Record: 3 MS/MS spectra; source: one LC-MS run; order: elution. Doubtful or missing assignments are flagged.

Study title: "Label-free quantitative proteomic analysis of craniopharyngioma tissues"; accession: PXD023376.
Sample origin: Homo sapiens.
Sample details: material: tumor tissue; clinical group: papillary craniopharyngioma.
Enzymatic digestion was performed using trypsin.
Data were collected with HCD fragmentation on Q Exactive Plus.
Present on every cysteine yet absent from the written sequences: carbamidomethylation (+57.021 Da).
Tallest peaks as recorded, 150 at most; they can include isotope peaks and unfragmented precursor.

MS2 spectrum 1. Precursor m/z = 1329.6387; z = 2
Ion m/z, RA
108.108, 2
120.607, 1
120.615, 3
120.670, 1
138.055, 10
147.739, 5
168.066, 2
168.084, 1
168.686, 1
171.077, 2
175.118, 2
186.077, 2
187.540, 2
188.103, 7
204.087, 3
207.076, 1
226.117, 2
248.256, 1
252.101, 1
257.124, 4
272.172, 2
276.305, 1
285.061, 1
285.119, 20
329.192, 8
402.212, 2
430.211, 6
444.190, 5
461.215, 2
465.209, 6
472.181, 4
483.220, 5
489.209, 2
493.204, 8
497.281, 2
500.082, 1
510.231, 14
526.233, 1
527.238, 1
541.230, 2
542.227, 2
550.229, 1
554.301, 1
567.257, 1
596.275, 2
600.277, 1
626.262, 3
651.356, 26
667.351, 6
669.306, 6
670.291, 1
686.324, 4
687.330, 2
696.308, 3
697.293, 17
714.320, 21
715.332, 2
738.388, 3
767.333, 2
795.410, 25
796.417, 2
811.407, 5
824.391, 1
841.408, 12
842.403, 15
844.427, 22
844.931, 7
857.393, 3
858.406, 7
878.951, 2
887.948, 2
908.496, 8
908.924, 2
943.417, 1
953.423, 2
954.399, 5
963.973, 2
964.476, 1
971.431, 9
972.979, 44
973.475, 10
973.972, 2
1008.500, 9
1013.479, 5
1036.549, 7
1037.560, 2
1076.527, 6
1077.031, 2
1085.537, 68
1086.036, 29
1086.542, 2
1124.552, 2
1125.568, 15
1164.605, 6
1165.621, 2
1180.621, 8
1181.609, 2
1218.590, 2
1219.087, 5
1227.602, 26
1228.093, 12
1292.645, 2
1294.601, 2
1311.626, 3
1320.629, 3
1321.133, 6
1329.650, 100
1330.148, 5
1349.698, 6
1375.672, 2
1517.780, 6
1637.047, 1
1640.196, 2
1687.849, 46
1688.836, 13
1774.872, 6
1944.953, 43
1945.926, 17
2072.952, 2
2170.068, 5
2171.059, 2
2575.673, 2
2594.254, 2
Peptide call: GFP(ox)GNPGAP(ox)GSP(ox)GPAGQQGAIGSPGPAGPR [moderate, 70%]
Peak assignments:
y1 +R	175.118
y2 +P	272.172
y3 +G	329.192
y5 +PA	497.281
y6 +G	554.301
y7 +P	651.356
y8 +S	738.388
y9 +G	795.410
y10 +I	908.496
y12 +GA	1036.549
y13 +Q	1164.605
y15 +GQ	1349.698
y17 +PA	1517.780
y19 +P(ox)G	1687.849
y19++	844.427
y20 +S	1774.872
y20++	887.948
y22 +P(ox)G	1944.953
y22++	972.979
y23++ +A	1008.500
y25 +PG	2170.068
y25++	1085.537
y28++ +P(ox)GN	1227.602
b5	489.209
b8 +PGA	714.320
b11 +P(ox)GS	971.431
y20-H2O++	878.951
y22-H2O++	963.973
y25-H2O++	1076.527
y28-H2O++	1218.590
y28-NH3++	1219.087
b5-NH3	472.181
b7-NH3	626.262
b8-H2O	696.308
b8-NH3	697.293
b11-H2O	953.423
b11-NH3	954.399
a5	461.215
a8	686.324
prec-H2O++	1320.629
prec-NH3++	1321.133
int P(ox)G	171.077
int PGA	226.117
int QQ	257.124
int P(ox)GN	285.119
int PGAP(ox)GS	483.220
int P(ox)GNPGA	510.231
a8 M+1	687.330
y9 M+1	796.417
y19++ M+1	844.931
y22-H2O++ M+1	964.476
y22++ M+1	973.475
y22++ M+2	973.972
y12 M+1	1037.560
y25-H2O++ M+1	1077.031
y25++ M+1	1086.036
y25++ M+2	1086.542
y25 M+1	2171.059

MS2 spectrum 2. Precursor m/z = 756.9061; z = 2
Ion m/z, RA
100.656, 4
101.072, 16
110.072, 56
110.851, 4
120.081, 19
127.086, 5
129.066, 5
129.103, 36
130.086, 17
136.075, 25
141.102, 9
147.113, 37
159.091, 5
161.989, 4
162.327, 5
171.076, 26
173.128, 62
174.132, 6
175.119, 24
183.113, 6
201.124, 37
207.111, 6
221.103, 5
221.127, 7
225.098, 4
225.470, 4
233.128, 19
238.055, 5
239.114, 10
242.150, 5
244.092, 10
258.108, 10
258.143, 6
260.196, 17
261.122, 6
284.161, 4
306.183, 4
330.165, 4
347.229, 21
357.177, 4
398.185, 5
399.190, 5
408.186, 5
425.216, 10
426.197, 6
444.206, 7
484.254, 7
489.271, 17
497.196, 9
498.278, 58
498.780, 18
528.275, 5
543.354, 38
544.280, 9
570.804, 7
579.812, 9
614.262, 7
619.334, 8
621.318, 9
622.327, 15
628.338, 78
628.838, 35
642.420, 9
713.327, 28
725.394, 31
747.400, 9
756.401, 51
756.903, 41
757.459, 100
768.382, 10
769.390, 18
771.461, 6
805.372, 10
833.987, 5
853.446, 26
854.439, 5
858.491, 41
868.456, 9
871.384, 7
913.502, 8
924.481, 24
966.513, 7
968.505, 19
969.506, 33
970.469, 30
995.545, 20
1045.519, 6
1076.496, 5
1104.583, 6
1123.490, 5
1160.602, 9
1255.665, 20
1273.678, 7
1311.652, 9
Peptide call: SGIPYHSEVPVSLK [very high, 98%]
Formula: C69H109N17O21; Monoisotopic mass: 1511.7984 Da; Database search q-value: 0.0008; Source protein: Spectrin beta chain, non-erythrocytic 1 (SPTBN1, Q01082); Species: Homo sapiens
Peak assignments:
y1 +K	147.113
y2 +L	260.196
y3 +S	347.229
y5 +PV	543.354
y6 +V	642.420
y7 +E	771.461
y8 +S	858.491
y9 +H	995.545
y9++	498.278
y10++ +Y	579.812
y11 +P	1255.665
y11++	628.338
b3 +SGI	258.143
b8	871.384
b9 +V	970.469
y1-H2O	129.103
y1-NH3	130.086
y9-H2O++	489.271
y10-H2O++	570.804
y11-H2O++	619.334
prec++	756.903
int SL-CO	173.128
int SL-H2O	183.113
int SL	201.124
int HS	225.098
int PY-CO	233.128
int PY	261.122
int PVS	284.161
int PYH	398.185
int PYHSEV	713.327
H immonium	110.072
Y immonium	136.075
int SL-CO M+1	174.132
y9++ M+1	498.780
y11++ M+1	628.838

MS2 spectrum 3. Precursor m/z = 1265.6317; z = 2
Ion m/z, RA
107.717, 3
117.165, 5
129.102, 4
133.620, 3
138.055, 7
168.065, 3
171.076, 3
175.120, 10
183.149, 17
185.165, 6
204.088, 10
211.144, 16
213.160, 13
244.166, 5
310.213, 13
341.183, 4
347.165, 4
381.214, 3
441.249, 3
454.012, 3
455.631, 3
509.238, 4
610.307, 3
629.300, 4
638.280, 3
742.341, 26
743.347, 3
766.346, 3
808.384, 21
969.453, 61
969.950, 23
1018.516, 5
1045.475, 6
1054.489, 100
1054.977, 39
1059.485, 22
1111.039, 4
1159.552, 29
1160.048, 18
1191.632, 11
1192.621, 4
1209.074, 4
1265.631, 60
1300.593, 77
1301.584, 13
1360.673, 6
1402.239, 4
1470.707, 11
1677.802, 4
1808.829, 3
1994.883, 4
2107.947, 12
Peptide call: IVPLP(ox)GPP(ox)GAEGLPGSP(ox)GFP(ox)GPQGDR [moderate, 70%]
Peak assignments:
y1 +R	175.120
y3 +GD	347.165
y6 +GPQ	629.300
y7 +P(ox)	742.341
y10 +P(ox)GF	1059.485
y13 +PGS	1300.593
y15 +GL	1470.707
y20++	969.453
y21 +G	1994.883
y22 +P(ox)	2107.947
y22++	1054.489
y23++ +L	1111.039
y24++ +P	1159.552
y25++ +V	1209.074
b2 +IV	213.160
b3 +P	310.213
y22-H2O++	1045.475
a2	185.165
prec++	1265.631
int P(ox)G	171.076
int PL-CO	183.149
int PL	211.144
int PLP(ox)G	381.214
int P(ox)GPP(ox)GA	509.238
y7 M+1	743.347
y20++ M+1	969.950
y24++ M+1	1160.048